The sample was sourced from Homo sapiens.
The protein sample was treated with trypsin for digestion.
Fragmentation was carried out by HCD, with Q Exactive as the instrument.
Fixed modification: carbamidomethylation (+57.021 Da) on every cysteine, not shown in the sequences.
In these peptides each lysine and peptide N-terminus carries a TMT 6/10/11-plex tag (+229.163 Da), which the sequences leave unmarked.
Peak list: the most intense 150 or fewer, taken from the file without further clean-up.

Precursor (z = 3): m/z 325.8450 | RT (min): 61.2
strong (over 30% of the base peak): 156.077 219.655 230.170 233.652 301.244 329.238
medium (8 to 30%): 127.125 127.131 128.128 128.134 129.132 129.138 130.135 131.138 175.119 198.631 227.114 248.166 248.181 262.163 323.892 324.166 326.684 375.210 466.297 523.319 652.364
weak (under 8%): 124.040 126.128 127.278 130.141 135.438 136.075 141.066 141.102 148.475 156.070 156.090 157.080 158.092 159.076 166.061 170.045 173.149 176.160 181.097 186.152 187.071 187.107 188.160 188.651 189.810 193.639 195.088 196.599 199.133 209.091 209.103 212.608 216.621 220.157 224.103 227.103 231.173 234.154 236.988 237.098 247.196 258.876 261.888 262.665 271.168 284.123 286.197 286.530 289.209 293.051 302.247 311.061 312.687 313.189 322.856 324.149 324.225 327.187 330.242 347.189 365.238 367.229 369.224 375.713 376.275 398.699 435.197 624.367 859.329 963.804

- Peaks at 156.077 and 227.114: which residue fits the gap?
  The match is alanine (A): gap 71.037, residue mass 71.037.

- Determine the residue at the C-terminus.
  Histidine (H).

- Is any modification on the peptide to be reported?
  No, none.

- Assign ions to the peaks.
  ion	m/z
y1	156.077
y2	227.114
y3	324.166
y6²⁺	324.149
b1	329.238
b2	466.297
b2²⁺	233.652
b3	523.319
b3²⁺	262.163
b4	652.364
b5²⁺	375.210
y2-H2O	209.103
y4-H2O	435.197
a1	301.244
a4	624.367
internal-GE-CO	159.076
internal-GE	187.071
internal-HG	195.088
internal-EP-H2O	209.091
internal-EP	227.103
internal-GEP	284.123
tag ion	230.170
reporter ion	126.128
reporter ion	127.125
reporter ion	127.131
reporter ion	128.128
reporter ion	128.134
reporter ion	129.132
reporter ion	129.138
reporter ion	130.135
reporter ion	130.141
reporter ion	131.138
y1+i	157.080
tag ion+i	231.173
b2²⁺+i	234.154
b3²⁺+i	262.665
a1+i	302.247
b1+i	330.242
b5²⁺+i	375.713

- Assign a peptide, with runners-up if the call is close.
  VHGEPAH [99%]

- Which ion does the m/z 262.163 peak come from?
  The peak at m/z 262.163 belongs to b3²⁺, i.e. the first 3 residues (VHG), charge 2+.

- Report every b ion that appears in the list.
  b1, b2, b3, b4 and b5.

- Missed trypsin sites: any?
  It has none.

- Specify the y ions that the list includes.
  y1, y2, y3 and y6.